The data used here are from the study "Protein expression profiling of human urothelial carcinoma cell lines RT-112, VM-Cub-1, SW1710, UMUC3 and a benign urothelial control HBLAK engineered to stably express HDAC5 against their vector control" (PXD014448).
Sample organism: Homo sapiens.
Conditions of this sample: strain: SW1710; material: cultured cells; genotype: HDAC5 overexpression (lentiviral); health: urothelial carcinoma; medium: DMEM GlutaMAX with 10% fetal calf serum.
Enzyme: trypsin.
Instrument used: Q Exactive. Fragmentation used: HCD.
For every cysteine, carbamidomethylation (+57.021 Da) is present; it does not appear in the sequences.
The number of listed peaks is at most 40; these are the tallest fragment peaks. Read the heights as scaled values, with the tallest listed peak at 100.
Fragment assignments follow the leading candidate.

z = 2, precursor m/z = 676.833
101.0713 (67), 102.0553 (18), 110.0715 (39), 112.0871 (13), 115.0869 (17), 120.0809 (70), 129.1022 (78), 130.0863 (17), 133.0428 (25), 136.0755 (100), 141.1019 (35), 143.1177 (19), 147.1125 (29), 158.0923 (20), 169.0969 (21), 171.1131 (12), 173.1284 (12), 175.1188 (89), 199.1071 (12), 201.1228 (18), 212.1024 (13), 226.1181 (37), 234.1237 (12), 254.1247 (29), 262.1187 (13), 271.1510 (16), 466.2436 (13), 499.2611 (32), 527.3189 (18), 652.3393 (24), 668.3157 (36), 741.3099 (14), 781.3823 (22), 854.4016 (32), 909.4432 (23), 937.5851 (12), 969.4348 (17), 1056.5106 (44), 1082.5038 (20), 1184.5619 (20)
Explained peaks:
112.0871  R-NH3 immonium
120.0809  F immonium
133.0428  C(cam) immonium
158.0923  y1-NH3+
175.1188  y1+
254.1247  b2-NH3+
271.1510  b2+
499.2611  b4+
668.3157  precursor-NH3++
741.3099  y5+
854.4016  y6+
969.4348  y7+
1082.5038  y8+
Suggested sequence: NRLDIFCCVR
How sure: confident, 99%
PTMs: only the fixed ones
Molecular formula: C56H93N19O16S2
Calculated mass: 1351.6489 Da
Intensity explained: 36%
Protein: NPC intracellular cholesterol transporter 1 (NPC1, O15118)
Organism: Homo sapiens